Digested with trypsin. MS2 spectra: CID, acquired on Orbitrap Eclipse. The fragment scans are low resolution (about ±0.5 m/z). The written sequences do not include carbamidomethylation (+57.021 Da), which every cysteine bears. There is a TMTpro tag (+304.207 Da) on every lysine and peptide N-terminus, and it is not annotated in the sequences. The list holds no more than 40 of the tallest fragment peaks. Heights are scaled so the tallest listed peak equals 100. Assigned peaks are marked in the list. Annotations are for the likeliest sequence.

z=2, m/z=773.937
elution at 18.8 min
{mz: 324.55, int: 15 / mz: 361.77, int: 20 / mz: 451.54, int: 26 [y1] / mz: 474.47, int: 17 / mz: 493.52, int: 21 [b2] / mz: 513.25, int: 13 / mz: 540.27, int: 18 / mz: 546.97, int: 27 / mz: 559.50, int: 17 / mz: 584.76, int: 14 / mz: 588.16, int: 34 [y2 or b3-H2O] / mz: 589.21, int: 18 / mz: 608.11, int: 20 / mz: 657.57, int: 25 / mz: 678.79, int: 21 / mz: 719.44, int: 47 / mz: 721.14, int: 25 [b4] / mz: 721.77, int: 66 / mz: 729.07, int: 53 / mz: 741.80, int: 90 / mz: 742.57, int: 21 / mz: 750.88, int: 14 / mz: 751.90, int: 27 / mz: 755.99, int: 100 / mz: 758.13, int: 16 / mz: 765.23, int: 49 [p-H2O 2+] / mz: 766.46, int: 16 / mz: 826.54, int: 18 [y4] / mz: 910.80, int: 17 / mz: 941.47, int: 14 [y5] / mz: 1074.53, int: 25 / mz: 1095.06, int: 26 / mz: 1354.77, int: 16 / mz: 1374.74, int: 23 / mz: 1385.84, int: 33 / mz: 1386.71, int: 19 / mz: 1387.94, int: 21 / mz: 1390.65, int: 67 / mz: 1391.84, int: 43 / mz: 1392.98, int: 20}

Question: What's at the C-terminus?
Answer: Lysine, written K.

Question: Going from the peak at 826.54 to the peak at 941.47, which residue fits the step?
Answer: Peak-to-peak difference 114.93; matches aspartate (D), residue mass 115.03.

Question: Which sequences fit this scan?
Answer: GMLDTHHK (prob. 98%)

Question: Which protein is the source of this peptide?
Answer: Eukaryotic translation initiation factor 5 (Eif5, P59325), residues 129 to 136.

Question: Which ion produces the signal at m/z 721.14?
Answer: The peak at m/z 721.14 is the ion b4, which here means the first 4 residues (GMLD), charge 1+.

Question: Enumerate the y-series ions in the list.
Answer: y1, y4 and y5.